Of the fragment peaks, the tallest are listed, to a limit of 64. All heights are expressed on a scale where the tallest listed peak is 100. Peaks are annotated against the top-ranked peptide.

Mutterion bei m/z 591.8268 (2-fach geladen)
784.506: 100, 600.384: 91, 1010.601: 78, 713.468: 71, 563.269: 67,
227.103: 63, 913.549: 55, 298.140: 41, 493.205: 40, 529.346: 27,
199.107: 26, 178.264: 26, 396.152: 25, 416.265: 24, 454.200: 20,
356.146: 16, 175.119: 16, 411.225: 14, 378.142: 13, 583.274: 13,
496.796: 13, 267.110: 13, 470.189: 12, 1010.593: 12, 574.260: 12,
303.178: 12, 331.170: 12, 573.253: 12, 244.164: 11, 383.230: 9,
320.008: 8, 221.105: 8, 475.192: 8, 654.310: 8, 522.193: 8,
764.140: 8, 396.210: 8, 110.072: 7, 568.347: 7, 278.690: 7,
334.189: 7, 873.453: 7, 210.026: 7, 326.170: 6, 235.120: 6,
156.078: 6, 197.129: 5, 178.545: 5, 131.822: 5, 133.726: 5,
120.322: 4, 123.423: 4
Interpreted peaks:
175.119	y1+
199.107	internal-PE-CO
227.103	internal-PE
298.140	internal-PEA
303.178	y2+
411.225	internal-PEAL
416.265	y3+
470.189	b5+
496.796	y9-H2O++
529.346	y4+
583.274	b6+
600.384	y5+
654.310	b7+
713.468	y6+
784.506	y7+
913.549	y8+
1010.601	y9+
Match: GDPEALALIQR (prob. 99%)
Molecular formula: C51H87N15O17 | Calculated mass: 1181.6404 Da | Backbone bonds with an ion: 9 of 10 | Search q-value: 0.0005 | Protein match: Vacuolar protein sorting-associated protein 29 (Vps29, Q9VPX5) | Precursor neutral mass: 1181.639 Da | Order not fixed by the main ion series: G1-D2

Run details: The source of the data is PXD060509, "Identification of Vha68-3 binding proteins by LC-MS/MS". The sample under study is from Drosophila melanogaster. Conditions of this sample: strain: S2 cell line; material: cells; extract: anti-HA immunoprecipitate, in-gel digest. enzyme=trypsin. Instrument = Orbitrap Fusion Lumos. Note that fragments of known charge are reported as if singly charged.